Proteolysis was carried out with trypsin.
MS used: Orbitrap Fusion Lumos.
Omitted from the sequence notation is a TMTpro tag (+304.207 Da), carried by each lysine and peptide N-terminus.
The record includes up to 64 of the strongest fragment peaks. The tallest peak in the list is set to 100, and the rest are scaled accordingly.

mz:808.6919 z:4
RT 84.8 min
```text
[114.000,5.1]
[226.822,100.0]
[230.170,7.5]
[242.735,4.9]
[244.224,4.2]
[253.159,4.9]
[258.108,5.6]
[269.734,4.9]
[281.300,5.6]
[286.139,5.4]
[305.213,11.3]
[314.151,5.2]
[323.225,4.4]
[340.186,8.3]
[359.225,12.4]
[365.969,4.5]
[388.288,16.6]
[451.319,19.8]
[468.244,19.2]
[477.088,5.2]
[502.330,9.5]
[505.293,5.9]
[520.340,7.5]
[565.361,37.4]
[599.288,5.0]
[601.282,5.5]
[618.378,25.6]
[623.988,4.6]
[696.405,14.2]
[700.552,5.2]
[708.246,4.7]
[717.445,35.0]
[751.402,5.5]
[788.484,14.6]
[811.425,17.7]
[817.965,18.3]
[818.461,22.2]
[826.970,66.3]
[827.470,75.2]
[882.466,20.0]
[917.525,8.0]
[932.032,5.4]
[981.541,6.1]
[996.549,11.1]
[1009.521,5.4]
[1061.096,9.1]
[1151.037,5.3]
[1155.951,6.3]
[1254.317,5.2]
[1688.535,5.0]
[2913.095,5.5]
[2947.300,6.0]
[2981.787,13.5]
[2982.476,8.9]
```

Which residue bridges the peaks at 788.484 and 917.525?
Observed 129.041, residue mass 129.043, matched to glutamate (E).

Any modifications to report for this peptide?
No.

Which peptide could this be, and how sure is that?
1. AELVAESESKPIEQMVADMNK (0.85)
2. AEVLAESESKPIEQMVADMNK (0.15)

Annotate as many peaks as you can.
827.470 = b10++ M+1, 826.970 = b10++, 565.361 = y2+, 717.445 = b4+, 618.378 = b3+, 818.461 = b10-NH3++, 882.466 = y5+, 451.319 = y1+, 468.244 = internal-PIEQ, 817.965 = b10-H2O++, 811.425 = y4+, 788.484 = b5+, 696.405 = y3+, 305.213 = cleaved tag, 502.330 = internal-SK-H2O, 340.186 = internal-PIE, 917.525 = b6+, 520.340 = internal-SK, 981.541 = y6+, 505.293 = b2+, 258.108 = internal-EQ, 932.032 = b12++, 286.139 = internal-VAD, 599.288 = internal-PIEQM

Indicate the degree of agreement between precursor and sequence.
Theoretical m/z = 808.6910, thus error = +1.1 ppm.